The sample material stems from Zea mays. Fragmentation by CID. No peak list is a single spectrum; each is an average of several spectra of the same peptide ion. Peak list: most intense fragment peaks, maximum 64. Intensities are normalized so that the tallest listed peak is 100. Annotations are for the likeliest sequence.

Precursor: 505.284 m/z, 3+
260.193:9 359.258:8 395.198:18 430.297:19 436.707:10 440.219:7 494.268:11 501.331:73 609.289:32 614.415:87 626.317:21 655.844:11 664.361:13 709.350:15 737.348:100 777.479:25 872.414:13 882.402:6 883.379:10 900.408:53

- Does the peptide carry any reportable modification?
  No modifications to list.

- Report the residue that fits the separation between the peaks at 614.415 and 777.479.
  Delta = 163.064; match: tyrosine (Y) (residue mass 163.063).

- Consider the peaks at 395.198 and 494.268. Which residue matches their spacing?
  Gap: 99.070 | Match: valine (V) | Residue mass: 99.068

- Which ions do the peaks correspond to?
  y2: 260.193
y3: 359.258
y4: 430.297
y5: 501.331
y6: 614.415
y7: 777.479
y12^2: 664.361
b4: 395.198
b5: 494.268
b6: 609.289
b7: 737.348
b8: 900.408
y12-NH3^2: 655.844
b8-H2O: 882.402
b8-NH3: 883.379
a7: 709.350
a8: 872.414

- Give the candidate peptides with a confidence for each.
  1) SVAHVDQYLAAVIK (0.99)